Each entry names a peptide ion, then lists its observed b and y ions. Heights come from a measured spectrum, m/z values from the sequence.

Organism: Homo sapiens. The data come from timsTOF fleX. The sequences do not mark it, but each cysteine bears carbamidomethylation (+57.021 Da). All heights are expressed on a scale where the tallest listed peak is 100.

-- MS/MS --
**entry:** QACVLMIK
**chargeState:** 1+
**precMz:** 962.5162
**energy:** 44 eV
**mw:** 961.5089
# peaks
[459.202:47] (b4),
[504.321:63] (y4),
[572.286:84] (b5),
[603.390:47] (y5),
[703.327:100] (b6),
[763.420:63] (y6),
[816.411:81] (b7),
[834.458:59] (y7)

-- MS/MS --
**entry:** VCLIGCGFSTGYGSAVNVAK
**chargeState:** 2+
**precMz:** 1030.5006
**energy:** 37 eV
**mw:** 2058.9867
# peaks
[218.150:71] (y2),
[317.218:100] (y3),
[431.261:73] (y4),
[486.274:95] (b4),
[543.296:66] (b5),
[688.399:34] (y7),
[703.327:68] (b6),
[745.420:66] (y8),
[760.348:85] (b7),
[907.416:42] (b8),
[908.484:30] (y9),
[965.505:77] (y10),
[1066.553:29] (y11),
[1095.496:29] (b10),
[1153.585:63] (y12),
[1357.675:14] (y14),
[1517.705:30] (y15),
[1629.740:27] (b16)

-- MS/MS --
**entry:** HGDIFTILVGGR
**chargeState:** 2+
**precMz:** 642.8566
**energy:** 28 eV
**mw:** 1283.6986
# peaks
[310.115:100] (b3),
[423.199:81] (b4),
[501.314:48] (y5),
[570.267:51] (b5),
[614.398:59] (y6),
[671.315:29] (b6),
[715.446:97] (y7),
[784.399:50] (b7),
[862.515:57] (y8),
[897.483:65] (b8),
[975.599:33] (y9),
[996.551:9] (b9),
[1090.625:61] (y10),
[1147.647:88] (y11)